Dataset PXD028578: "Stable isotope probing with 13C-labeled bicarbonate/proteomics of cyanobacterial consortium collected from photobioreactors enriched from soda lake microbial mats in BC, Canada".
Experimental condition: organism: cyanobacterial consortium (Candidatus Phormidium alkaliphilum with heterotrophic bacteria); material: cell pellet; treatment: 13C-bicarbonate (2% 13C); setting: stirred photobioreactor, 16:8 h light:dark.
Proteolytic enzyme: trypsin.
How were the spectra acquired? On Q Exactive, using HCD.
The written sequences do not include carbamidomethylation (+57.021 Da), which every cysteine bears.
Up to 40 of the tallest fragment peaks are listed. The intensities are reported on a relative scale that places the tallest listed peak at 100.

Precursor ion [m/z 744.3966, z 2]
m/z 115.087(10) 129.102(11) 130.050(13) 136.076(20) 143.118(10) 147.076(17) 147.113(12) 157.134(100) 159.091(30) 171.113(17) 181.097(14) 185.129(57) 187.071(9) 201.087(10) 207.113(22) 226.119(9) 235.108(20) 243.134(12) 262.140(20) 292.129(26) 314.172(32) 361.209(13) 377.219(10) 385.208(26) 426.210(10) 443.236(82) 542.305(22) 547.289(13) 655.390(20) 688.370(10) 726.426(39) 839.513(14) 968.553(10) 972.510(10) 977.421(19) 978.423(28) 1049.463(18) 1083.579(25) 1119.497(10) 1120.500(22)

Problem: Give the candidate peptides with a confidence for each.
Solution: AYGIDEIALVPGNR
Confidence in the match: confident

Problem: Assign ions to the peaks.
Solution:
  443.24 y4
  542.31 y5
  655.39 y6
  726.43 y7
  839.51 y8
  968.55 y9
  1083.58 y10
  235.11 b2
  292.13 b3
  426.21 y4-NH3
  207.11 a2
  314.17 EIA internal
  136.08 immonium Y

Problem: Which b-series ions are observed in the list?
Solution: b2 and b3.

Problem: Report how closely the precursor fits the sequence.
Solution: The error is +0.4 ppm relative to the theoretical m/z of 744.3963.

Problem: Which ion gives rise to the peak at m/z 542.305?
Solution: You are looking at y5 at m/z 542.305, which corresponds to the last 5 residues (VPGNR), charge 1+.